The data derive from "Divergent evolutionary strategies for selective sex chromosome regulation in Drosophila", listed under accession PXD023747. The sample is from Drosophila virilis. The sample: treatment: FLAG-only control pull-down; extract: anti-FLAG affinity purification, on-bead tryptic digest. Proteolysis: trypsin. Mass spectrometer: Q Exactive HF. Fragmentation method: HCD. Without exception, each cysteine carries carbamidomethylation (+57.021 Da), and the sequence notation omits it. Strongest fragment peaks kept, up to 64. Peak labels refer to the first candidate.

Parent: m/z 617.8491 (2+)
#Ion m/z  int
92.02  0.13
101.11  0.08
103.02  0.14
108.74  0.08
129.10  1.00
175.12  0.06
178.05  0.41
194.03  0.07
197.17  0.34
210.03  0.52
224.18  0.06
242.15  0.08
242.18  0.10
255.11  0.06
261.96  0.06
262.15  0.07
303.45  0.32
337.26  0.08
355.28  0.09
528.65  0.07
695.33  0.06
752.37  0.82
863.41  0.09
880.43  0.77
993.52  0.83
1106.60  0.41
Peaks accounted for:
a1 101.11
y1 175.12
b2-H2O 224.18
LQ internal 242.15
b2 242.18
y2 262.15
b3-H2O 337.26
b3 355.28
y7 752.37
y8-NH3 863.41
y8 880.43
y9 993.52
y10 1106.60
Ranked matches:
1. KLLQGSFQASR - very strong
Error: +0.5 ppm
Matched intensity: 52%
Protein: Exosome complex exonuclease RRP44 (Dvir\GJ23805, B4LXN5)
Location: 249-259
Protein's organism: Drosophila virilis
Measured neutral mass: 1233.684 Da
Stretches of unproven order: G5-A9